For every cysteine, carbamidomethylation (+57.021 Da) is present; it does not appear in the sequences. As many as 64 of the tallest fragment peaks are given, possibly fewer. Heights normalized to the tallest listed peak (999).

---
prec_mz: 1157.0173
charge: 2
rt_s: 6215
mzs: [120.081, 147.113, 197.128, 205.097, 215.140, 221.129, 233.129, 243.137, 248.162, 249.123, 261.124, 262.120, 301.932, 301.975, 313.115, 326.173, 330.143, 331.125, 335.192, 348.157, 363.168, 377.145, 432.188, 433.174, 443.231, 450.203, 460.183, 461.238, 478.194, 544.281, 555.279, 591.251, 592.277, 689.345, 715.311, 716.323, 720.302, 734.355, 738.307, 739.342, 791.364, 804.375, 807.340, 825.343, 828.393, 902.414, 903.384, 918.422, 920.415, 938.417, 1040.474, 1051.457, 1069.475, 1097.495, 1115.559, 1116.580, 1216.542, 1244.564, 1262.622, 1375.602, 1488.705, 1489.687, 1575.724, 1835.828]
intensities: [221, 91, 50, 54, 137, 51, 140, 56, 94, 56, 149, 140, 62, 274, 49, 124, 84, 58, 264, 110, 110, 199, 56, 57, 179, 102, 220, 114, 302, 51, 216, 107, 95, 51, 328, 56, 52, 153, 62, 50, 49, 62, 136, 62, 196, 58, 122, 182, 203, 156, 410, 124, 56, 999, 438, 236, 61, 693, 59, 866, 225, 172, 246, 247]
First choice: FGGDTPYSIMFGPDICGYSTK - 99%
Calculated mass: 2312.0130 Da | Precursor mass error: +3.1 ppm | Matched intensity: 74% | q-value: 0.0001 | Order taken from the database: F1-G2, P6-Y7, P13-D14, G17-Y18
What each peak is:
147.113: y1
248.162: y2
335.192: y3
555.279: y5
715.311: y6
828.393: y7
1040.474: y9
1097.495: y10
1244.564: y11
1375.602: y12
1488.705: y13
1575.724: y14
1835.828: y16
918.422: y16^2
205.097: b2
262.120: b3
377.145: b4
478.194: b5
738.307: b7
825.343: b8
938.417: b9
1069.475: b10
1216.542: b11
460.183: b5-H2O
720.302: b7-H2O
807.340: b8-H2O
920.415: b9-H2O
1051.457: b10-H2O
450.203: a5
233.129: internal PY-CO
261.124: internal PY
326.173: internal PDI
330.143: internal PYS-H2O
331.125: internal GGDT
348.157: internal PYS
461.238: internal PYSI
592.277: internal PYSIM
120.081: imm F

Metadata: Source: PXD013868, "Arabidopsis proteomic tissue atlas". The specimen is from Arabidopsis thaliana. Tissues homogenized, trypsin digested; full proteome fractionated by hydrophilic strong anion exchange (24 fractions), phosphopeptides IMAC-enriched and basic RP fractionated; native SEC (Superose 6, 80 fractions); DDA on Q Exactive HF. Sample conditions: strain: Columbia-0; genotype: wild type. The peptides result from digestion with trypsin. Note that the data were acquired on Q Exactive HF with HCD fragmentation.